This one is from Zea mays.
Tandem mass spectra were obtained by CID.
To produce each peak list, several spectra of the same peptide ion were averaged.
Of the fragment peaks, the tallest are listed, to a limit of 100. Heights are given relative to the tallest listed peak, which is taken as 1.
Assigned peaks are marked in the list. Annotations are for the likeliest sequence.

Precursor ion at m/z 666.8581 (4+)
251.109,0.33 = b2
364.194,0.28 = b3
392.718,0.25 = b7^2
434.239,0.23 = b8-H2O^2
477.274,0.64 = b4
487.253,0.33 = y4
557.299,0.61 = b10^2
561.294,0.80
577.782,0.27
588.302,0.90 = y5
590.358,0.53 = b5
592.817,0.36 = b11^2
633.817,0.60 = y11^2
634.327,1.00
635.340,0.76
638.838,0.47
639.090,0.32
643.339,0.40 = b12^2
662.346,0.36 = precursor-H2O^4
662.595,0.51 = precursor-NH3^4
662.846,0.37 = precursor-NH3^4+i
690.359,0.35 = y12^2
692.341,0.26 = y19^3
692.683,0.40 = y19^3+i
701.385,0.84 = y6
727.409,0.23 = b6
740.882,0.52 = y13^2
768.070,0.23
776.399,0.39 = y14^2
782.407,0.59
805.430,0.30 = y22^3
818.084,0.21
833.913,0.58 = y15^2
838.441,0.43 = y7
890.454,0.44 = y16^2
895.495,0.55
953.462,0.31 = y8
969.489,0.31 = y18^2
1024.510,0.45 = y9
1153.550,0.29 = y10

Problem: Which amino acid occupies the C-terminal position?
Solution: Arginine, R.

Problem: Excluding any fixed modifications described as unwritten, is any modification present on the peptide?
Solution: Yes, it carries acetylation on the N-terminus.

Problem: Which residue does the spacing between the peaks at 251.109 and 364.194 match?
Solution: For a gap of 113.085, the match is leucine or isoleucine (L/I), with residue mass 113.084.

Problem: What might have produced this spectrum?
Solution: (ac)-AHLLLHGTLDATILEADHLTNPTR (0.99)